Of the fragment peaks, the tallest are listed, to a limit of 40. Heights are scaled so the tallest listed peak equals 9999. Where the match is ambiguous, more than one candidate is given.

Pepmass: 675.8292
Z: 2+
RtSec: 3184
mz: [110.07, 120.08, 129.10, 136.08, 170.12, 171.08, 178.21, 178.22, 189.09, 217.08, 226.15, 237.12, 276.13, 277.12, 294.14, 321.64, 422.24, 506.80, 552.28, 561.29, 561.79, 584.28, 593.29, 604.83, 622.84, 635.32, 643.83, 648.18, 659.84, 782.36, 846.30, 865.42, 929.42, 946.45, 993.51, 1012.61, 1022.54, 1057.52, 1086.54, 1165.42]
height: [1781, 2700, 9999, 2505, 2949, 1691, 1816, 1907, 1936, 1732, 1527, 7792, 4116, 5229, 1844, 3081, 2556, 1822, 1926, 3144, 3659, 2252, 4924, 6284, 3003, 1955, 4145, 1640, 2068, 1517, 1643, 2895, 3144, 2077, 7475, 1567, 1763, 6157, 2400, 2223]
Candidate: TYM(ox)DRVFKQF
Conf.: firm, 99%
Other candidates: none close
Modifications: oxidation on M3
Elemental formula: C62H91N15O17S
Share of listed intensity explained: 52%
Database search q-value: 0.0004
Neutral mass: 1349.644 Da
Annotation:
120.08,immonium F
136.08,immonium Y
237.12,a2
276.13,y2-H2O
277.12,y2-NH3
294.14,y2
422.24,y3
552.28,y4-NH3
584.28,b9-H2O++
593.29,b9++
643.83,precursor-CH4SO++
782.36,b6
865.42,b7-CH4SO
929.42,b7
993.51,b8-CH4SO
1022.54,y8-CH4SO
1057.52,b8
1086.54,y8

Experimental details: Source organism: Homo sapiens. Sample details: extract: HLA-I bound peptides (immunoprecipitation). The samples were not digested with a protease. Tandem mass spectra were obtained on Orbitrap Fusion Lumos by means of HCD fragmentation.